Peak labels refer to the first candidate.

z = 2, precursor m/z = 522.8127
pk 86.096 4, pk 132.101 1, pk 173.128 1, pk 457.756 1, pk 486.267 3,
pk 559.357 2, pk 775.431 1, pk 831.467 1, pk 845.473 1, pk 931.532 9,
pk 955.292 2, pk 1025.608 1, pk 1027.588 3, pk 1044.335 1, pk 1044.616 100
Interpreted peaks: nothing assigned
Possible identities: none found
Measured neutral mass: 1043.611 Da

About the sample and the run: The sample was prepared from Homo sapiens. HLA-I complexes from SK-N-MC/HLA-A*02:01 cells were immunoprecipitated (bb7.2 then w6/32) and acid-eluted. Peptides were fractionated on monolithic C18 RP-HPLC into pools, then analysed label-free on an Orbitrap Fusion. Sample details: run type: fraction series; strain: SK-N-MC expressing HLA-A*02:01; material: cells; health: Ewing sarcoma; treatment: untreated; extract: HLA class I peptides (bb7.2 immunoprecipitation); fraction: 10. These peptides were analyzed without prior protease digestion. The instrument in this experiment was Orbitrap Fusion.